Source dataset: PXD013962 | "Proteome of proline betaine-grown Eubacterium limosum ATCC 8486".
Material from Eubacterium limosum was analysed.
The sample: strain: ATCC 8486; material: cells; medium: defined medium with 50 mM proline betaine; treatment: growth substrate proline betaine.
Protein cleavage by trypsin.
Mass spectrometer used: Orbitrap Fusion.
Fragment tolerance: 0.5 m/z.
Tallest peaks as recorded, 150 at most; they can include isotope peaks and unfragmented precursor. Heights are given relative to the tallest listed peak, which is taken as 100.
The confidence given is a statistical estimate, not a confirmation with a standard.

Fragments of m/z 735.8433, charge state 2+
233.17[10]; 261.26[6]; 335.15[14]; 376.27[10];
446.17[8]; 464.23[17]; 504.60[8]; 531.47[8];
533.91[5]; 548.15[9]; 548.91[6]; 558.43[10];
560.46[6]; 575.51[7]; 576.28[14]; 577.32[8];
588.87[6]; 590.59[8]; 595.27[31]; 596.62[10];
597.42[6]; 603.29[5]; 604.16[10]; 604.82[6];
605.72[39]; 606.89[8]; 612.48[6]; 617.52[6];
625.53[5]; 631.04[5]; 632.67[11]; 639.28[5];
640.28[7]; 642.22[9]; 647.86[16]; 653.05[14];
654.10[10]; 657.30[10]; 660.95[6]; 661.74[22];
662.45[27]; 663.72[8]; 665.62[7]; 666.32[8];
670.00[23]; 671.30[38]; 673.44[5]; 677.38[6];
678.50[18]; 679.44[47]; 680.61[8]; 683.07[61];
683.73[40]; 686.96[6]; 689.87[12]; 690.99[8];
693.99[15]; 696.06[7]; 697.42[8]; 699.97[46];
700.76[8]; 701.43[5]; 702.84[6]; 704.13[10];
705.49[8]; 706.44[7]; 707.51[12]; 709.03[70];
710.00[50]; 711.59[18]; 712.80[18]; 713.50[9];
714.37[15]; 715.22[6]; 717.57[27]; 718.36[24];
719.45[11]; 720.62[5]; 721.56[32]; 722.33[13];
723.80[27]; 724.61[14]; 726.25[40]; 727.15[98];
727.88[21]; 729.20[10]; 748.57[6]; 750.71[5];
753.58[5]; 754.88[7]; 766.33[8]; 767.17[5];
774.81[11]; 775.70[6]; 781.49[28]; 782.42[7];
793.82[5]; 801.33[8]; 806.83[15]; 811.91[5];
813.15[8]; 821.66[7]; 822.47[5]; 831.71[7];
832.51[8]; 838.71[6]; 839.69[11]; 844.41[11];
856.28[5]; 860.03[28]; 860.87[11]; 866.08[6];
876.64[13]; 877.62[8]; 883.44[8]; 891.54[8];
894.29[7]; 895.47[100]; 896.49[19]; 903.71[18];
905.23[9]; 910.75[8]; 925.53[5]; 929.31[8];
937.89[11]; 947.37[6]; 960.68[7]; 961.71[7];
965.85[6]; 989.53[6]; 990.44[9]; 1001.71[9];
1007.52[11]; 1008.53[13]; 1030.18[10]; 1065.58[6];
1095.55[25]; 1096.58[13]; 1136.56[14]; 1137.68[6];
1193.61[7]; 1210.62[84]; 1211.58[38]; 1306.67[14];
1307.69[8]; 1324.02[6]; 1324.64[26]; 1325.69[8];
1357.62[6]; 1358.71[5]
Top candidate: IFDSLNWMEGMK
Confidence: confident
Modified residues: none; Elemental formula: C66H99N15O19S2; Theoretical neutral mass: 1469.6683 Da; Error: +2.5 ppm; Explained intensity: 36%; Bonds covered: 10 of 11; Observed mass: 1469.672 Da; Order not shown by the fragments: G10-M11
Identified fragments: 335.15 (y3) | 464.23 (y4) | 595.27 (y5) | 781.49 (y6) | 895.47 (y7) | 1008.53 (y8) | 1095.55 (y9) | 1210.62 (y10) | 605.72 (y10^2) | 1357.62 (y11) | 679.44 (y11^2) | 261.26 (b2) | 376.27 (b3) | 576.28 (b5) | 876.64 (b7) | 1007.52 (b8) | 1136.56 (b9) | 1324.64 (b11) | 558.43 (b5-H2O) | 673.44 (b6-NH3) | 989.53 (b8-H2O) | 1306.67 (b11-H2O) | 233.17 (a2) | 662.45 (a6) | 990.44 (b8-NH3 or y8-H2O) | 727.15 (precursor-H2O^2) | 782.42 (y6 13C) | 877.62 (b7 13C) | 896.49 (y7 13C) | 1096.58 (y9 13C) | 1137.68 (b9 13C) | 1211.58 (y10 13C) | 1307.69 (b11-H2O 13C) | 1325.69 (b11 13C) | 1358.71 (y11 13C)